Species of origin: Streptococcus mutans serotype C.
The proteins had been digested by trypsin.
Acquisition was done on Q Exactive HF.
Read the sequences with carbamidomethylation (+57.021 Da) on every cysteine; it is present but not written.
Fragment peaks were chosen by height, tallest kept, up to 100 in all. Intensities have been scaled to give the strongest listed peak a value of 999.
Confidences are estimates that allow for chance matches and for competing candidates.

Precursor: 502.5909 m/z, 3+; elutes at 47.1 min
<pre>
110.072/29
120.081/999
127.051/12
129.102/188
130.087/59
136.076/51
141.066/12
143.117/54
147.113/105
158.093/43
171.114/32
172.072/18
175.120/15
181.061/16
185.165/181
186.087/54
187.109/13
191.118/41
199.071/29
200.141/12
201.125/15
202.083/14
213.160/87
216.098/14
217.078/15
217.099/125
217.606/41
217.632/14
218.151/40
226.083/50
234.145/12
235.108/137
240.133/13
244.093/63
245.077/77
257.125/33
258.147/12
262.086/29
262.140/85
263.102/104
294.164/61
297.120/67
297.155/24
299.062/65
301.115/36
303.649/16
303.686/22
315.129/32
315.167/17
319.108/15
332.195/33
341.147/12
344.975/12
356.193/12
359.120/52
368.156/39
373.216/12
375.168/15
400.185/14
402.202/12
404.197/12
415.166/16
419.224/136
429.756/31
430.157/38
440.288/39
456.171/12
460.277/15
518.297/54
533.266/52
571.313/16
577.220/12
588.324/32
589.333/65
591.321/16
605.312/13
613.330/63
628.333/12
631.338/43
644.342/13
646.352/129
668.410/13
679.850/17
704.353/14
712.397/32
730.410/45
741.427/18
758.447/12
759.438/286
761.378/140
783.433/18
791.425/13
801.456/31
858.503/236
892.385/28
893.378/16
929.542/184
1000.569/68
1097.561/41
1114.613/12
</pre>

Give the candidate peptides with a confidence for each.
1. FDENAAVIIRDDK 0.99

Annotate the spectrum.
imm. F 120.081
y1-H2O+ 129.102
y1-NH3+ 130.087
int(AV-CO) 143.117
y1+ 147.113
int(NA-CO) 158.093
int(AV) 171.114
int(NA) 186.087
int(EN-CO) 216.098
int(EN-H2O) 226.083
a2+ 235.108
int(EN) 244.093
int(DE) 245.077
int(NAA) 257.125
y2+ 262.140
b2+ 263.102
int(ENA-H2O) 297.120
int(ENA) 315.129
y5-NH3++ 315.167
int(NAAV) 356.193
int(DEN) 359.120
y7++ 429.756
int(DENA) 430.157
y4+ 533.266
b5+ 577.220
y11-H2O++ 613.330
y5+ 646.352
y12++ 679.850
y6-H2O+ 741.427
y6+ 759.438
y7+ 858.503
y8+ 929.542
y9+ 1000.569
y10+ 1114.613
Likely interfering peptide: IVLNM(ox)GVGDAVSNAK (3+, m/z 501.93): b2+ 213.160, y2+ 218.151, y3+ 332.195, y4+ 419.224, b4+ 440.288, y5+ 518.297, y6+ 589.333, b6+ 644.342, y7+ 704.353, y8+ 761.378